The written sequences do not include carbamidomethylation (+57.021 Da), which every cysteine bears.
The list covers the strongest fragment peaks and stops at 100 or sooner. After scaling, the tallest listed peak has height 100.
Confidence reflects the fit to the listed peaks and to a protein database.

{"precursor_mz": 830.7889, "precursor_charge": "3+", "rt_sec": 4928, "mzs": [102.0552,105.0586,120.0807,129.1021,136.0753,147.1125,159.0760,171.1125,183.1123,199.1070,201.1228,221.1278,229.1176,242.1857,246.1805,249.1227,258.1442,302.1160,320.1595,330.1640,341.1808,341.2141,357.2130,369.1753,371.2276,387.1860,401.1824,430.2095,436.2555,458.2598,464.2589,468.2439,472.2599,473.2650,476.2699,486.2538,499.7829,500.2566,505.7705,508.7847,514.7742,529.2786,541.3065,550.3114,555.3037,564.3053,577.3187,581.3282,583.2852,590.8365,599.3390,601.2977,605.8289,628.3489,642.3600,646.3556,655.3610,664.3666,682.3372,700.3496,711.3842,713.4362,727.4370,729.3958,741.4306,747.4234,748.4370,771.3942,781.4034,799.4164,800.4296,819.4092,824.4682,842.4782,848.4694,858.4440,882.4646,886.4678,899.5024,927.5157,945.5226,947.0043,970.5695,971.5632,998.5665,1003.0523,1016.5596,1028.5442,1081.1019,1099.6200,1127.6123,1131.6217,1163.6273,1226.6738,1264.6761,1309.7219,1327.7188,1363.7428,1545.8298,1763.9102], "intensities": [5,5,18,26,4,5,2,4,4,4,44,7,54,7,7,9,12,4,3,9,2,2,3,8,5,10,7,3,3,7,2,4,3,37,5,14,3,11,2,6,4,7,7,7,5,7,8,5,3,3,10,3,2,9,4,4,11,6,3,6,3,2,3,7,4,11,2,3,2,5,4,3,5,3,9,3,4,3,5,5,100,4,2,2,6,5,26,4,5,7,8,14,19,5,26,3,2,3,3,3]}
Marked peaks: 102.0552 (imm. E), 120.0807 (imm. F), 129.1021 (y1-H2O), 147.1125 (y1), 159.0760 (TG internal), 171.1125 (GL internal), 199.1070 (PT internal), 201.1228 (a2), 221.1278 (TF-CO internal), 229.1176 (b2), 242.1857 (IK internal), 246.1805 (y2), 249.1227 (TF internal), 258.1442 (TGV internal), 302.1160 (PGM(ox) internal), 320.1595 (TFA internal), 330.1640 (b3), 357.2130 (y3-H2O), 369.1753 (b4-H2O), 371.2276 (TGVI internal), 387.1860 (b4), 401.1824 (PGM(ox)V internal), 430.2095 (KPGM(ox) internal), 458.2598 (y4-H2O), 464.2589 (y9-H2O(2+)), 468.2439 (b5-H2O), 473.2650 (y9(2+)), 476.2699 (y4), 486.2538 (b5), 499.7829 (y10-H2O(2+)), 505.7705 (b10-H2O(2+)), 508.7847 (y10(2+)), 514.7742 (b10(2+)), 555.3037 (b11-H2O(2+)), 564.3053 (b11(2+)), 577.3187 (y5), 581.3282 (b6-H2O), 599.3390 (b6), 601.2977 (PGM(ox)VVT internal), 655.3610 (b13-H2O(2+)), 664.3666 (b13(2+)), 727.4370 (b7), 747.4234 (y7), 848.4694 (y8), 882.4646 (y17(2+)), 927.5157 (y9-H2O), 945.5226 (y9), 1003.0523 (y19(2+)), 1016.5596 (y10), 1028.5442 (b10), 1081.1019 (y21(2+)), 1099.6200 (a11), 1127.6123 (b11), 1131.6217 (y22(2+)), 1163.6273 (y11), 1226.6738 (b12), 1264.6761 (y12), 1309.7219 (b13-H2O), 1327.7188 (b13), 1363.7428 (y13), 1545.8298 (b15), 1763.9102 (y17)
Possible sequences:
1. VETGVIKPGM(ox)VVTFAPTGLTTEVK | 99%
Formula: C112H188N26O35S; Calculated monoisotopic mass: 2489.3451 Da; Precursor error: -0.1 ppm; Bonds covered: 18 of 23; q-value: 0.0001; Observed mass: 2489.345 Da

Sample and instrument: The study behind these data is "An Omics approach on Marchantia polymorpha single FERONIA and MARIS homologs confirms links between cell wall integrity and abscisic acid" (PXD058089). The sample comes from Marchantia polymorpha. Sample details: run type: fraction series; material: thallus with rhizoids; pooled conditions: Tak-1, Tak-2, Mpfer-1, Mpmri-1; extract: strong cation exchange fractionation; fraction: SCX fraction 6. The protease here was trypsin. Acquisition details: instrument Q Exactive Plus, fragmentation HCD.